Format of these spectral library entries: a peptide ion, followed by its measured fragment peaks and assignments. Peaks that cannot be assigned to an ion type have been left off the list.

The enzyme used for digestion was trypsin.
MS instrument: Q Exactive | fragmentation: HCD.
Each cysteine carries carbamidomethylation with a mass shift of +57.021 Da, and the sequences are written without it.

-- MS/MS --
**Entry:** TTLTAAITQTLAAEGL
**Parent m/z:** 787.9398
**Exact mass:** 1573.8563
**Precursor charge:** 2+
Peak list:
• 132.102,"83" <y1>
• 143.082,"44" <AA internal>
• 173.092,"33" <TA internal>
• 175.108,"31" <a2>
• 185.092,"46" <b2-H2O>
• 189.123,"100" <y2>
• 201.087,"95" <AE internal>
• 203.103,"54" <b2>
• 215.139,"39" <TL internal>
• 230.113,"40" <TQ internal>
• 258.109,"29" <AEG internal>
• 272.124,"35" <AAE internal>
• 286.176,"26" <LTA internal>
• 298.176,"85" <b3-H2O>
• 300.155,"53" <y3-H2O>
• 318.166,"28" <y3>
• 357.212,"39" <LTAA internal>
• 389.203,"34" <y4>
• 399.224,"32" <b4-H2O>
• 444.245,"22" <ITQT internal>
• 470.262,"33" <b5-H2O>
• 541.299,"68" <b6-H2O>
• 559.309,"59" <b6>
• 654.381,"50" <b7-H2O>
• 672.393,"42" <b7>
• 984.534,"44" <b10-H2O>
• 1002.548,"33" <b10>
Confidence: 0.99